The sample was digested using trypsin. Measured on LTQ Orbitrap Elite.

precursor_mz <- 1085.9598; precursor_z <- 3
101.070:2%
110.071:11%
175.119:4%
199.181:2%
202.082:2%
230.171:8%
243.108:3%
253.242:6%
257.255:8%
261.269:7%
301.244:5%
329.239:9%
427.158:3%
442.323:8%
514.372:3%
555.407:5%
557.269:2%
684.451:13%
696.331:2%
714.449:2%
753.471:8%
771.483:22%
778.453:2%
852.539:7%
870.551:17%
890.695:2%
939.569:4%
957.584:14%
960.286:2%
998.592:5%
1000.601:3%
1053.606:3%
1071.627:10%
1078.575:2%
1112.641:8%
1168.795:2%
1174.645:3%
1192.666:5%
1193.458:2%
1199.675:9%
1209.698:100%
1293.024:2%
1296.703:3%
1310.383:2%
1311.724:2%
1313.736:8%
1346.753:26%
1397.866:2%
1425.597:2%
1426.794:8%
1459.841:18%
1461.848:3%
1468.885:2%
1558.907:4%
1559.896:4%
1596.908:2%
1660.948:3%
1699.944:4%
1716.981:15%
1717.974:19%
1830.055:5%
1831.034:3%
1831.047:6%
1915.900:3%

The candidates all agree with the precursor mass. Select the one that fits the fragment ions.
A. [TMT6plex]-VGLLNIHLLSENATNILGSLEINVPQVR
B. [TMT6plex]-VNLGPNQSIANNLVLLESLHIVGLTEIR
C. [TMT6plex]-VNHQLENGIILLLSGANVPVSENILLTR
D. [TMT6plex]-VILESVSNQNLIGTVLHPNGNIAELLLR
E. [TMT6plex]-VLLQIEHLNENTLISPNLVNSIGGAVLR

[TMT6plex]-VILESVSNQNLIGTVLHPNGNIAELLLR, option D. How many b and y ions does each candidate match? 2 for A, 2 for B, 4 for C, 22 for D and 4 for E.

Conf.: near certain
Peaks accounted for:
101.070	imm. Q
110.071	imm. H
175.119	y1
202.082	internal-SN
230.171	whole tag
243.108	internal-NQ
301.244	a1
329.239	b1
442.323	b2
514.372	y4
555.407	b3
684.451	b4
714.449	y6
753.471	b5-H2O
771.483	b5
852.539	b6-H2O
870.551	b6
939.569	b7-H2O
957.584	b7
998.592	y9
1053.606	b8-H2O
1071.627	b8
1112.641	y10
1192.666	y11-NH3
1199.675	b9
1209.698	y11
1296.703	b10-NH3
1313.736	b10
1346.753	y12
1459.841	y13
1558.907	y14
1596.908	b13
1699.944	y16-NH3
1716.981	y16
1717.974	y16 iso1
1830.055	y17
1831.047	y17 iso1